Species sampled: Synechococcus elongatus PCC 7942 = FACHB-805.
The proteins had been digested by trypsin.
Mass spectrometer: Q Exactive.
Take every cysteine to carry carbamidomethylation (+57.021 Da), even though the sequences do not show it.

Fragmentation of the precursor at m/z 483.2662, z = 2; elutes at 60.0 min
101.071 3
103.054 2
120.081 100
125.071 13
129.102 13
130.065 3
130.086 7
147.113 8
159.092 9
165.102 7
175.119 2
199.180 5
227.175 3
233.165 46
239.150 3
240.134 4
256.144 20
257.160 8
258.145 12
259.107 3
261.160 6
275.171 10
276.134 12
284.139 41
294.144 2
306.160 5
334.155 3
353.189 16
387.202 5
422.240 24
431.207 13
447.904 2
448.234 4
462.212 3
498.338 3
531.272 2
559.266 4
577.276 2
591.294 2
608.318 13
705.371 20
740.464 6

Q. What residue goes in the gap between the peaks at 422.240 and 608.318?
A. Difference 186.078, in line with tryptophan (W) (residue mass 186.079).

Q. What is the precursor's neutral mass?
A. Applying (m/z − 1.00728) × 2 yields 964.518 Da.

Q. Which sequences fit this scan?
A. IFPWFQK [98%]

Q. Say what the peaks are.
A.
101.071 → immonium Q
120.081 → immonium F
129.102 → y1-18
130.086 → y1-17
147.113 → y1
159.092 → immonium W
233.165 → a2
256.144 → int PW-28
257.160 → y2-18
258.145 → y2-17
261.160 → b2
275.171 → y2
276.134 → int FQ
284.139 → int PW
306.160 → int WF-28
334.155 → int WF
353.189 → y5(2+)
422.240 → y3
431.207 → int FPW
462.212 → int WFQ
559.266 → int PWFQ
591.294 → y4-17
608.318 → y4
705.371 → y5